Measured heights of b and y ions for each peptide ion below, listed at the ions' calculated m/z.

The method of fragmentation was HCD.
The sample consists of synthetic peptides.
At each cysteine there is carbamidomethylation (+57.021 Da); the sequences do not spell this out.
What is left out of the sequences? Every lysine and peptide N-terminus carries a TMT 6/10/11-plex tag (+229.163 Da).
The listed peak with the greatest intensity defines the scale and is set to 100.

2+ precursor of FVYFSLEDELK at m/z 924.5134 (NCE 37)
```
(376.276 40) y1
(377.239 100) b1
(476.307 67) b2
(489.360 15) y2
(618.402 18) y3
(639.370 34) b3
(733.429 10) y4
(786.439 17) b4
(862.472 4) y5
(873.471 12) b5
```

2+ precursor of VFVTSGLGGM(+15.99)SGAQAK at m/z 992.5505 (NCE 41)
```
(329.239 100) b1
(376.276 48) y1
(447.313 34) y2
(476.307 94) b2
(575.371 59) y3
(646.409 8) y4
(676.423 20) b4
(703.430 26) y5
(763.455 11) b5
(790.462 16) y6
(820.477 19) b6
(933.561 7) b7
(990.582 5) b8
(1047.604 6) b9
```

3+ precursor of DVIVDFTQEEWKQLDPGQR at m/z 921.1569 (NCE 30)
```
(175.119 3) y1
(345.197 4) b1
(444.266 4) b2
(457.252 100) y4
(557.350 4) b3
(656.418 3) b4
(678.883 2) y9(2+)
(743.404 1) y10(2+)
(771.445 7) b5
(918.513 1) b6
(975.025 2) b12(2+)
(996.013 3) y14(2+)
(1039.054 2) b13(2+)
(1095.596 1) b14(2+)
(1153.109 59) b15(2+)
(1159.603 1) y17(2+)
```

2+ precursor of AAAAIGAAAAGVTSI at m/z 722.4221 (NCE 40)
```
(132.102 7) y1
(219.134 18) y2
(301.207 9) b1
(320.182 7) y3
(372.244 16) b2
(443.282 32) b3
(514.319 89) b4
(627.403 48) b5
(684.424 100) b6
(755.461 66) b7
(826.498 39) b8
(897.536 20) b9
(968.573 7) b10
(1025.594 9) b11
```